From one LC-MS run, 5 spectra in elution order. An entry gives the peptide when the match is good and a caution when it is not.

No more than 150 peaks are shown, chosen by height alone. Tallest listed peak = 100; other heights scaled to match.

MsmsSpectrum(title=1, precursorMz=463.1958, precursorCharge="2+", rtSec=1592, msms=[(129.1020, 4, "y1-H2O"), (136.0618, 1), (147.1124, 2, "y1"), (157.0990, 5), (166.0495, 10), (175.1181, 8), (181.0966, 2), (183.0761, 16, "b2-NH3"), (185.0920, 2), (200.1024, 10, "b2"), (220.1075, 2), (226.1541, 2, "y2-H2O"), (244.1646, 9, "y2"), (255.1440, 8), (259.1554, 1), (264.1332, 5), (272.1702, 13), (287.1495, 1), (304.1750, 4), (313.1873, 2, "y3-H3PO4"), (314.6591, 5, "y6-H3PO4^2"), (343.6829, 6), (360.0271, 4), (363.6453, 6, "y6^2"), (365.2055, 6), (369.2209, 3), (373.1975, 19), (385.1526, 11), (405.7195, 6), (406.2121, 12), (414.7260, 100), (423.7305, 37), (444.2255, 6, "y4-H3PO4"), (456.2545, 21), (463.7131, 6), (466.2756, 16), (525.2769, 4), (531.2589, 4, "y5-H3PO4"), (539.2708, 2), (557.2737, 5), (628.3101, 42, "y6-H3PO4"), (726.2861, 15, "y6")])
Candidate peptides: {"AQPSMS(+79.97)PK": "fairly high", "AQPS(+79.97)MSPK": "very low"}
Molecular formula: C35H61N10O15PS
Protein: Cytoplasmic 60S subunit biogenesis factor ZNF622 (ZNF622, Q969S3)

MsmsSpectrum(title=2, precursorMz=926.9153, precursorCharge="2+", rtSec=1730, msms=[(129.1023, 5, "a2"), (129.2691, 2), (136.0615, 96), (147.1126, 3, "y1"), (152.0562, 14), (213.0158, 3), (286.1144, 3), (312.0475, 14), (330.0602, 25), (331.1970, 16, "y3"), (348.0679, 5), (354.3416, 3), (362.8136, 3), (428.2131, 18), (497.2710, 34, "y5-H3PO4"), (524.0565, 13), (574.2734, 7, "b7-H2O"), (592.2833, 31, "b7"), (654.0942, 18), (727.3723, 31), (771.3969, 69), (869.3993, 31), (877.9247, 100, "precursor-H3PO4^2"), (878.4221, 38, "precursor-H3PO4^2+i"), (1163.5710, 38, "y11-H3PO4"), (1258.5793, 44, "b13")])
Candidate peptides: {"GVGSGPHPPDTQQPS(+79.97)PSK": "low"}

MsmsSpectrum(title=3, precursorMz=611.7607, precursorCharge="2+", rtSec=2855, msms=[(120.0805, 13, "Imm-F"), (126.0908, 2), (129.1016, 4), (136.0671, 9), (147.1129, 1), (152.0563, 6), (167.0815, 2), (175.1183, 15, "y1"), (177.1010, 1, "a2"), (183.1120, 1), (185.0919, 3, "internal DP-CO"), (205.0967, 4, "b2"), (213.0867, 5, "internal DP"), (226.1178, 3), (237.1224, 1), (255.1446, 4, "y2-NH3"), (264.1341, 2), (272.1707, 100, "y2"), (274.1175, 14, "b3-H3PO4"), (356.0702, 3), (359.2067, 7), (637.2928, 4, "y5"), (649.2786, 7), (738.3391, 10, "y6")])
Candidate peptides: {"FGS(+79.97)LTYSDPR": "high"}
Molecular formula: C51H76N13O20P
Protein: GATOR2 complex protein WDR59 (WDR59, Q6PJI9)

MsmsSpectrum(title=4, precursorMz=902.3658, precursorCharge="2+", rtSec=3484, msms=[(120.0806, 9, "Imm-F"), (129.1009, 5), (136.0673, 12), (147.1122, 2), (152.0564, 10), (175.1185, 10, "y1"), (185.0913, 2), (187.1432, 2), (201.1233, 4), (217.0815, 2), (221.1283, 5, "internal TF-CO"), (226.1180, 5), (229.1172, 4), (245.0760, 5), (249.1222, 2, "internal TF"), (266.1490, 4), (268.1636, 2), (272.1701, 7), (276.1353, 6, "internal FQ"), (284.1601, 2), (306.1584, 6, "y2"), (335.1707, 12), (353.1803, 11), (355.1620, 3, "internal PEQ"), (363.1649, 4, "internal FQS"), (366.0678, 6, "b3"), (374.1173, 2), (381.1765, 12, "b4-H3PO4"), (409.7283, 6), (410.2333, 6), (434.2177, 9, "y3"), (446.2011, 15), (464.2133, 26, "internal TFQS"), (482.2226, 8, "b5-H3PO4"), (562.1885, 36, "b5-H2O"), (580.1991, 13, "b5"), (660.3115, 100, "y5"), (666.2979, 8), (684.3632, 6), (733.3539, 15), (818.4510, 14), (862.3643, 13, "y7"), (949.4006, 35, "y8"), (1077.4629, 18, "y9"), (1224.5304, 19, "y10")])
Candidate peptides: {"(-17.03)-QSS(+79.97)LTFQSSDPEQMR": "medium", "(-17.03)-QS(+79.97)SLTFQSSDPEQMR": "very low"}
Protein: Cordon-bleu protein-like 1 (COBLL1, Q53SF7)

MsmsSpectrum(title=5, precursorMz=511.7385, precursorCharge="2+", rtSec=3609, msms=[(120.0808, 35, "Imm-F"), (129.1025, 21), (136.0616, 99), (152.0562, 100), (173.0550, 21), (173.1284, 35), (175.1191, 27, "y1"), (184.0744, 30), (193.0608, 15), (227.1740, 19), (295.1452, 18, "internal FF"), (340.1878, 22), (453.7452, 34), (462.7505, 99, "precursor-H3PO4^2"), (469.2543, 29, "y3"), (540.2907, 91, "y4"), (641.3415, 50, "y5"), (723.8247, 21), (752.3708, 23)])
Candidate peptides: {"S(+79.97)LTTAFFR": "fairly high"}
Molecular formula: C44H68N11O15P

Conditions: Derived from Homo sapiens. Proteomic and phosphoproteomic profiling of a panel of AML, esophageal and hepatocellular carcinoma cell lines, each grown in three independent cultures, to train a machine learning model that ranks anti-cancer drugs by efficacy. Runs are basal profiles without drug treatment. Digested with trypsin. The instrument in this experiment was Q Exactive Plus.